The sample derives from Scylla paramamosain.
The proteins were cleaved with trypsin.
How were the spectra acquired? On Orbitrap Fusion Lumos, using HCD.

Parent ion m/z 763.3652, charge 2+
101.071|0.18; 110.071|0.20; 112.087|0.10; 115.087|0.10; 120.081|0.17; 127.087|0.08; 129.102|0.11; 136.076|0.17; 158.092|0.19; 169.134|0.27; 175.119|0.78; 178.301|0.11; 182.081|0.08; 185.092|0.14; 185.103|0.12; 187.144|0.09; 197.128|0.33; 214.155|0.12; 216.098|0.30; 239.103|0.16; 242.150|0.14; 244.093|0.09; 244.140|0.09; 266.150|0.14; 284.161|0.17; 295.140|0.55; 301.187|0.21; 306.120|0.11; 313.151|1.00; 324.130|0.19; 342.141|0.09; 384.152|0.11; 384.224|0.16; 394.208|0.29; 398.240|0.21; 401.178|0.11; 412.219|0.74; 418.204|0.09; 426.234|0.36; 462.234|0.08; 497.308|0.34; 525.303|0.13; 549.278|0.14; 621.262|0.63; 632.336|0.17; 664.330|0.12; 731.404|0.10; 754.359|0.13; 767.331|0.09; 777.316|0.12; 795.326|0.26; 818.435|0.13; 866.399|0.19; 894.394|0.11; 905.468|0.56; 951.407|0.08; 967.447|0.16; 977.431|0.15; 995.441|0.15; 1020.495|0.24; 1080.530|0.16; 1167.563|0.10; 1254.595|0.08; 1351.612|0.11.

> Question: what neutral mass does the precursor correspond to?
1524.716 Da = 2 × (m/z − 1.00728).

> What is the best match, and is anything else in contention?
- (fo)-RSSFDSSVTIQDR, probability 90%

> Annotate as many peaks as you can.
175.119  y1
418.204  y3
632.336  y5
731.404  y6
818.435  y7
905.468  y8
1020.495  y9
1167.563  y10
1254.595  y11
185.103  b1
621.262  b5
795.326  b7
894.394  b8
995.441  b9
1351.612  b12
158.092  y1-NH3
401.178  y3-NH3
342.141  b3-NH3
777.316  b7-H2O
977.431  b9-H2O
244.140  a2
767.331  a7
866.399  a8
967.447  a9
754.359  p-H2O 2+
101.071  immonium Q
112.087  immonium R-NH3
120.081  immonium F